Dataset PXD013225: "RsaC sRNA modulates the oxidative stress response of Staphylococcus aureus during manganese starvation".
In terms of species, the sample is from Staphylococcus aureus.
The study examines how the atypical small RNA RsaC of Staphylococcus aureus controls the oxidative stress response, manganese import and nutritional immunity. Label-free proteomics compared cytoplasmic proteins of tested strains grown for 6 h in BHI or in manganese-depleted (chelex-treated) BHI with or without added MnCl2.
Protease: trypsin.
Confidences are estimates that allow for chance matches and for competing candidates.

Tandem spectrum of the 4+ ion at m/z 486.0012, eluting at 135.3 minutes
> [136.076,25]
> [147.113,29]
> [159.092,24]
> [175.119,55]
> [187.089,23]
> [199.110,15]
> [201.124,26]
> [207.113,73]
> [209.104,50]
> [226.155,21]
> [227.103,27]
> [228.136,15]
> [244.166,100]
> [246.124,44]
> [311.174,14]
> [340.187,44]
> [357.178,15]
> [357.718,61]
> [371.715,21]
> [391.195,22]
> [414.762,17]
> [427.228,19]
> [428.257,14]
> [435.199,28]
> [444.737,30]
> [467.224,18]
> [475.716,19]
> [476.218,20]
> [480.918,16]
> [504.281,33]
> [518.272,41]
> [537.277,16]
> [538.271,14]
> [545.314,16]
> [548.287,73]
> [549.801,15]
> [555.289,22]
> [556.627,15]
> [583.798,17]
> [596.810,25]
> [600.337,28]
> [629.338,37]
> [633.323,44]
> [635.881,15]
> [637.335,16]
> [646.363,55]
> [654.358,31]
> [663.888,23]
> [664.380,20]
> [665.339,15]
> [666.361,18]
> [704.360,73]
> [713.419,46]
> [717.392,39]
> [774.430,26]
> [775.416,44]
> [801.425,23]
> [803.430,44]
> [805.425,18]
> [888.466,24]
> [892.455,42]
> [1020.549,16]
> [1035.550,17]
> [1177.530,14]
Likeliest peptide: AHPELLNMFNQTNQKR
Estimated confidence: very strong
Mods: none
Molecular formula: C83H133N27O25S
Calculated mass: 1939.9687 Da
Precursor error: +3.6 ppm
Bonds covered: 10 of 15
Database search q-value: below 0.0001
Peaks accounted for: 548.287 -> b(5), 646.363 -> y(5), 175.119 -> y(1), 209.104 -> b(2), 340.187 -> int PEL, 775.416 -> b(7), 518.272 -> y(8)++, 629.338 -> y(5)-NH3, 444.737 -> y(7)++, 435.199 -> b(4), 774.430 -> y(6), 888.466 -> y(7), 1035.550 -> y(8), 583.798 -> y(9)++, 545.314 -> y(4)